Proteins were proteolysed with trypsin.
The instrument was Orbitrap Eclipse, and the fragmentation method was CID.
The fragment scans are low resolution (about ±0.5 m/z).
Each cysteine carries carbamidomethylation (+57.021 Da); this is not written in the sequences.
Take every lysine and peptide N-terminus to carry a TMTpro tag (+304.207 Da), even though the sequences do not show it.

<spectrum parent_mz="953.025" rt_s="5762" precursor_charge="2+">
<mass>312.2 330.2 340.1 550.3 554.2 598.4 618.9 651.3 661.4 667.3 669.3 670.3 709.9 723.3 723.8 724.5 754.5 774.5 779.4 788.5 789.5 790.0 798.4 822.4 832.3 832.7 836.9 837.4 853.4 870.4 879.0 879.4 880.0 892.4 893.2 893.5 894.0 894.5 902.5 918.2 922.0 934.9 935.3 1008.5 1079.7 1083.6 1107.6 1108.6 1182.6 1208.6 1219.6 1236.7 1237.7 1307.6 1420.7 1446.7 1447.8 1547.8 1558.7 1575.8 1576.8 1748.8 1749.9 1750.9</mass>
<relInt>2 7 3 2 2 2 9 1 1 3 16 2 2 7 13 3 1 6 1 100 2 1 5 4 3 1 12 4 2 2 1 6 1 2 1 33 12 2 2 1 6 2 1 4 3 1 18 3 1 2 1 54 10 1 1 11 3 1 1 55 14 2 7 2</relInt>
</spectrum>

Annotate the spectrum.
y3-H2O: 312.2
y3: 330.2
b7++: 618.9
y6-H2O: 651.3
b8++: 667.3
y6: 669.3
y6 isotope: 670.3
b3: 723.3
b9++: 723.8
b10++: 788.5
y7: 798.4
b4: 822.4
b11++: 836.9
y8-H2O: 879.4
b12++: 893.5
b5: 1008.5
a6: 1079.7
b6: 1107.6
b6 isotope: 1108.6
b7: 1236.7
b7 isotope: 1237.7
b9: 1446.7
b9 isotope: 1447.8
b10: 1575.8
b10 isotope: 1576.8

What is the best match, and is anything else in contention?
{"FRDVWVEPLEPLT": "near certain, 99%"}

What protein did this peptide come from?
Putative large multi-functional protein (KY5_0679, A0A291Q2I4), residues 981 to 993.

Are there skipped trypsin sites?
1 skipped, after R2.

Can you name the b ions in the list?
b3, b4, b5, b6, b7, b8, b9, b10, b11 and b12.